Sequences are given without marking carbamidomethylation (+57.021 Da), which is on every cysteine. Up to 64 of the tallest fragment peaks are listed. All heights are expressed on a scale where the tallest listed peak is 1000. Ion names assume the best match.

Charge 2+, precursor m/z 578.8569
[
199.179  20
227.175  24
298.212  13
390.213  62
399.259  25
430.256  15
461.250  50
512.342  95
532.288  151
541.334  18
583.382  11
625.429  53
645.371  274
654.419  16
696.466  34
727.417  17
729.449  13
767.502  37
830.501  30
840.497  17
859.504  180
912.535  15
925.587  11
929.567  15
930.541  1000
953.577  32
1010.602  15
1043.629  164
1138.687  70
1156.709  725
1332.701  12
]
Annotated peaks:
390.213 → y3 +WGK
461.250 → y4 +A
532.288 → y5 +A
645.371 → y6 +L
859.504 → y7 +K(hib)
430.256 → y7++
930.541 → y8 +A
1043.629 → y9 +I
227.175 → b2 +II
298.212 → b3 +A
512.342 → b4 +K(hib)
625.429 → b5 +L
696.466 → b6 +A
767.502 → b7 +A
953.577 → b8 +W
1010.602 → b9 +G
199.179 → a2
925.587 → a8
1156.709 → parent
399.259 → internal-IAK(hib)
Peptide matches: {"IIAK(hib)LAAWGK": "90%"}
Calculated mass: 1155.7016 Da | Intensity explained: 93% | Species: Mus musculus | Observed mass: 1155.699 Da

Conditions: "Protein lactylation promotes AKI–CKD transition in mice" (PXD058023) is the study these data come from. The sample was prepared from Mus musculus. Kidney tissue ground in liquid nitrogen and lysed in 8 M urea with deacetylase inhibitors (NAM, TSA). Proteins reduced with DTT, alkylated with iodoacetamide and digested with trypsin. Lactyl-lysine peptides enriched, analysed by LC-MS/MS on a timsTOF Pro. Peptides were generated by digestion with trypsin. For these measurements the instrument was timsTOF Pro. The software merged each recognised isotope cluster into one peak at charge 1.